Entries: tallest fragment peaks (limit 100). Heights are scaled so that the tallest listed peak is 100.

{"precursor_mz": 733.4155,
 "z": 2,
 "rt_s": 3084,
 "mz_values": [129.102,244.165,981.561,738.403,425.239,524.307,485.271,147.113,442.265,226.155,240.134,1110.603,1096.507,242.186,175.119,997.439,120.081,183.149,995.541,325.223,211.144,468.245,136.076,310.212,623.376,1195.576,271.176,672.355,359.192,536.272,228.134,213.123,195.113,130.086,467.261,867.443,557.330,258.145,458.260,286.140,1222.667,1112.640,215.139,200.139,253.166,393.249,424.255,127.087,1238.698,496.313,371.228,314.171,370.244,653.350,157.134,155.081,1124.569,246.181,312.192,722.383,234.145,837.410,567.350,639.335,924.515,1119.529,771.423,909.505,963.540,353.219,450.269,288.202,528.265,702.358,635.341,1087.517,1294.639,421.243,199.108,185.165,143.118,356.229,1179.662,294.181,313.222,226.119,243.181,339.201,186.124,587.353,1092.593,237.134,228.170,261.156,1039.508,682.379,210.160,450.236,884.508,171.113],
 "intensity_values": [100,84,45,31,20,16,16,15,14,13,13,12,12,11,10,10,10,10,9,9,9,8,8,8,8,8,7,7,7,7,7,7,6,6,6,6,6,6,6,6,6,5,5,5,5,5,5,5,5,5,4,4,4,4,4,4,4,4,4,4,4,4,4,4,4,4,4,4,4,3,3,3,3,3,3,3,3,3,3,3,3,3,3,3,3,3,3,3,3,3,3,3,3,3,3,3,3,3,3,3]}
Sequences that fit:
1. [+43.0058]-AIKEPLVDVVDPK - 0.99
Monoisotopic mass: 1464.8188 Da
Protein: Protein arginine N-methyltransferase 1 (PRMT1, Q99873)
Location: 231-243
Protein's organism: Homo sapiens
Peaks accounted for:
129.102: y1-18
130.086: y1-17
147.113: y1
200.139: a2
226.155: y2-18
228.134: b2
244.165: y2
310.212: internal PLV
314.171: internal VDV
339.201: b3-17
353.219: internal IKE-18
356.229: b3
359.192: y3
371.228: internal IKE
425.239: internal PLVD
458.260: y4
467.261: b4-18
468.245: b4-17
485.271: b4
524.307: internal PLVDV
557.330: y5
623.376: internal PLVDVV
672.355: y6
771.423: y7
884.508: y8
909.505: b8
981.561: y9
1092.593: y10-18
1110.603: y10
1222.667: b11
1238.698: y11

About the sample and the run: The sample material stems from Homo sapiens. Sample conditions: clinical group: histologically normal; time: adult; material: natural killer cells; extract: basic reversed-phase peptide fractionation; method: basic reversed-phase fractionation, LTQ Orbitrap Elite; fraction: 25. Fragmentation | HCD.